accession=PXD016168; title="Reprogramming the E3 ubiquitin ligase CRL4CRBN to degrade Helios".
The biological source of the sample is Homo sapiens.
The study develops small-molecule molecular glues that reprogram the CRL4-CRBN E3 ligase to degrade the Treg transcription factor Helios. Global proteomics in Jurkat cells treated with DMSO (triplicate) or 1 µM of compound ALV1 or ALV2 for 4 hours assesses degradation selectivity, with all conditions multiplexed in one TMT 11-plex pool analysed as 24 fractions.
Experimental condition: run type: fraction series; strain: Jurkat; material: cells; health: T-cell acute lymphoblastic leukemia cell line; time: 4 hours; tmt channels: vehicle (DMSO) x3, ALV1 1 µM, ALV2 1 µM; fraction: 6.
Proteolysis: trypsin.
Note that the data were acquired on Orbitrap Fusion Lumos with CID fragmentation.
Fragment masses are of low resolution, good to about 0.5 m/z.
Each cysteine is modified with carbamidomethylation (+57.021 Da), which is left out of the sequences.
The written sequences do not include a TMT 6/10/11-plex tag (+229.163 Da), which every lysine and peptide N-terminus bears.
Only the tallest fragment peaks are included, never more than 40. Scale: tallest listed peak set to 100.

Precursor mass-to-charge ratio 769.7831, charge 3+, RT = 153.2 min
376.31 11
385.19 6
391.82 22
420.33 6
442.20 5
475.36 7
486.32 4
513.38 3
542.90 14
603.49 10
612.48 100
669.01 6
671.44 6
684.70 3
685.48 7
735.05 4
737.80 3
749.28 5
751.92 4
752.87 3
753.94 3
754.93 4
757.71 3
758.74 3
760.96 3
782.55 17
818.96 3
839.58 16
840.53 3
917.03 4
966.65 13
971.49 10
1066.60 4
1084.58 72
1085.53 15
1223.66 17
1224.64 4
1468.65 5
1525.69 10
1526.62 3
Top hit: TLNIN[+0.9840]GQIPTGEGPPLVK
Match probability: 0.90
Alternatives: TLNINGQ[+0.9840]IPTGEGPPLVK, 0.05
Formula: C98[13C]8H177N23[15N]2O31
Monoisotopic mass: 2306.3251 Da
Precursor error: +1.0 ppm
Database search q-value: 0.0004
Source protein: Protein 4.1 (EPB41, P11171)
Protein positions: 716-733
Measured neutral mass: 2306.327 Da
Interpreted peaks, taking the likeliest candidate: 376.31 (y1); 391.82 (y5(2+)); 420.33 (y6(2+)); 475.36 (y2); 486.32 (b7(2+)); 513.38 (y8(2+)); 542.90 (b8(2+)); 603.49 (y10-18(2+)); 612.48 (y10(2+)); 669.01 (y11(2+)); 671.44 (b4); 685.48 (y4); 735.05 (b12(2+)); 782.55 (y5); 818.96 (y14(2+)); 839.58 (y6); 840.53 (y6 iso1); 917.03 (b16(2+)); 966.65 (b17(2+)); 971.49 (b7); 1066.60 (b8-18); 1084.58 (b8); 1085.53 (b8 iso1); 1223.66 (y10); 1224.64 (y10 iso1); 1468.65 (b12); 1525.69 (b13); 1526.62 (b13 iso1)